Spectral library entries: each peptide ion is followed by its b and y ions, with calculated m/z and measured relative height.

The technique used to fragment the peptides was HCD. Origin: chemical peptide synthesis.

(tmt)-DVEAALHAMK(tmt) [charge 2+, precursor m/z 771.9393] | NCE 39
<pre>
345.197:45 b1+
376.276:38 y1+
444.266:17 b2+
483.266:6 b7++
507.316:37 y2+
518.785:4 b8++
573.308:40 b3+
578.353:52 y3+
599.844:3 y9++
644.345:46 b4+
715.382:100 b5+
828.466:69 b6+
899.533:13 y6+
965.525:21 b7+
970.571:14 y7+
1036.562:14 b8+
1099.613:8 y8+
1167.603:4 b9+
1198.682:6 y9+
</pre>

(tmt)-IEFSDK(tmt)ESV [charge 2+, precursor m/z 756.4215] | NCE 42
<pre>
343.254:81 b1+
472.297:100 b2+
589.845:7 b6++
619.365:32 b3+
654.366:16 b7++
691.419:72 y4+
697.882:7 b8++
706.397:19 b4+
806.446:14 y5+
821.424:74 b5+
893.478:19 y6+
1040.546:16 y7+
1169.589:20 y8+
</pre>

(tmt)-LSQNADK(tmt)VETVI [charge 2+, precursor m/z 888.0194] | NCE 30
<pre>
231.170:2 y2+
343.254:31 b1+
430.286:8 b2+
558.345:9 b3+
608.359:17 b7++
657.893:32 b8++
672.388:6 b4+
722.414:67 b9++
743.425:4 b5+
772.938:78 b10++
822.472:100 b11++
858.452:40 b6+
917.587:25 y6+
1032.614:3 y7+
1103.651:4 y8+
1217.694:4 y9+
1345.752:1 y10+
1432.785:8 y11+
</pre>

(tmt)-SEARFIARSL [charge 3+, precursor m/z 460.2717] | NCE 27
<pre>
132.102:2 y1+
219.134:3 y2+
317.202:2 b1+
337.195:11 b4++
446.245:44 b2+
467.285:100 y8++
502.790:3 b7++
517.282:2 b3+
559.356:5 y5+
706.425:6 y6+
</pre>

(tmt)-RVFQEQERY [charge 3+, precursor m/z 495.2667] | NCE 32
<pre>
182.081:15 y1+
193.639:15 b1++
243.174:5 b2++
316.708:9 b3++
338.182:32 y2+
380.737:14 b4++
386.271:3 b1+
445.258:56 b5++
467.225:23 y3+
509.288:62 b6++
573.809:100 b7++
595.283:58 y4+
632.408:19 b3+
724.326:68 y5+
852.385:30 y6+
889.509:7 b5+
999.453:13 y7+
1017.568:4 b6+
1098.521:8 y8+
</pre>

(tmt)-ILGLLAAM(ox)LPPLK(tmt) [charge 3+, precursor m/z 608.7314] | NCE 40
<pre>
293.710:32 y3++
342.236:43 y4++
343.254:15 b1+
376.276:50 y1+
456.338:11 b2+
489.360:26 y2+
513.360:25 b3+
586.413:91 y3+
626.444:94 b4+
683.465:100 y4+
739.528:75 b5+
796.549:4 y5+
810.565:58 b6+
881.602:45 b7+
1028.638:10 b8+
</pre>

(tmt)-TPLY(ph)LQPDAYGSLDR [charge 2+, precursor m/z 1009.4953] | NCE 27
<pre>
175.119:27 y1+
290.146:4 y2+
331.218:100 b1+
403.230:2 y3+
490.262:2 y4+
541.355:5 b3+
547.283:8 y5+
710.347:5 y6+
781.384:39 y7+
784.384:7 b4+
844.390:13 y14++
896.411:2 y8+
897.468:7 b5+
993.464:27 y9+
1025.527:23 b6+
1121.522:6 y10+
1234.606:3 y11+
1237.607:15 b8+
1308.644:2 b9+
1471.707:3 b10+
1477.636:2 y12+
1687.773:21 y14+
1843.872:2 b14+
</pre>

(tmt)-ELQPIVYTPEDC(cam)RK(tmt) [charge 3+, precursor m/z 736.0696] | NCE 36
<pre>
346.707:90 y3++
359.213:38 b1+
376.276:17 y1+
404.221:11 y4++
472.297:33 b2+
517.269:16 y6++
567.792:6 y7++
600.355:100 b3+
649.324:11 y8++
692.407:22 y3+
697.408:4 b4+
698.858:8 y9++
755.400:4 y10++
803.927:41 y11++
807.434:1 y4+
810.492:29 b5+
867.956:4 y12++
909.561:22 b6+
915.966:1 b13++
924.498:5 y13++
1033.530:28 y6+
1072.624:8 b7+
1134.578:11 y7+
1173.672:5 b8+
1297.641:17 y8+
1396.709:8 y9+
1514.794:4 b11+
1606.846:11 y11+
</pre>